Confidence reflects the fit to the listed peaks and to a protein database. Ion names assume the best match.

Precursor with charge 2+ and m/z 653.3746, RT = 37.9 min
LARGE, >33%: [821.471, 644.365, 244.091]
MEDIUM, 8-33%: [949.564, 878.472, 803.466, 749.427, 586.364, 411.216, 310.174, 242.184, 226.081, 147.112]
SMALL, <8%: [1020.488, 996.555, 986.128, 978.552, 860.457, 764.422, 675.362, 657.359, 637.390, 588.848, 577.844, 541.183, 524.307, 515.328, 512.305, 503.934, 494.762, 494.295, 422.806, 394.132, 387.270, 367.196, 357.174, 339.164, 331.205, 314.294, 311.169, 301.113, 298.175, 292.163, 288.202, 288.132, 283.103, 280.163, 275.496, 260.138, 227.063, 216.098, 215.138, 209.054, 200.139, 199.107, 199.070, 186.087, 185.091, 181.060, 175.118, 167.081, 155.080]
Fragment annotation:
| m/z | ion |
|---|---|
| 147.112 | y1 |
| 310.174 | y2 |
| 411.216 | y3 |
| 524.307 | y4 |
| 637.390 | y5 |
| 821.471 | y7 |
| 949.564 | y8 |
| 588.848 | y10++ |
| 244.091 | b2 |
| 357.174 | b3 |
| 292.163 | y2-H2O |
| 803.466 | y7-H2O |
| 226.081 | b2-H2O |
| 227.063 | b2-NH3 |
| 339.164 | b3-H2O |
| 764.422 | b7-H2O |
| 978.552 | b9-H2O |
| 216.098 | a2 |
| 644.365 | precursor-H2O++ |
| 167.081 | internal-PS-H2O |
| 185.091 | internal-PS |
| 215.138 | internal-LT |
| 242.184 | internal-IK |
| 280.163 | internal-PSL-H2O |
| 298.175 | internal-PSL |
| 512.305 | internal-PSLLT |
| 675.362 | internal-PSLLTY |
Leading candidate: ENIKPSLLTYK
Conf.: 0.99
Runners-up: none
Modified residues: none | Formula: C60H100N14O18 | Mass error: +0.5 ppm | Explained intensity: 67% | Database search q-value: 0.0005 | Neutral mass: 1304.735 Da | Order not shown by the fragments: P5-S6

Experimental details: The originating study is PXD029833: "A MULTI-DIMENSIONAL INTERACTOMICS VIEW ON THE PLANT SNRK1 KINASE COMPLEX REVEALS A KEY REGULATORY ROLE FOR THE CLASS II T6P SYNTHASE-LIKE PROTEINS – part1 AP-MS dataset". This one is from Arabidopsis thaliana. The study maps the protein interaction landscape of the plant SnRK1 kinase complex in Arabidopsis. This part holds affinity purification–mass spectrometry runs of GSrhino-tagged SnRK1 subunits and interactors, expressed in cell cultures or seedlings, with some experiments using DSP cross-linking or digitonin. The protease here was trypsin.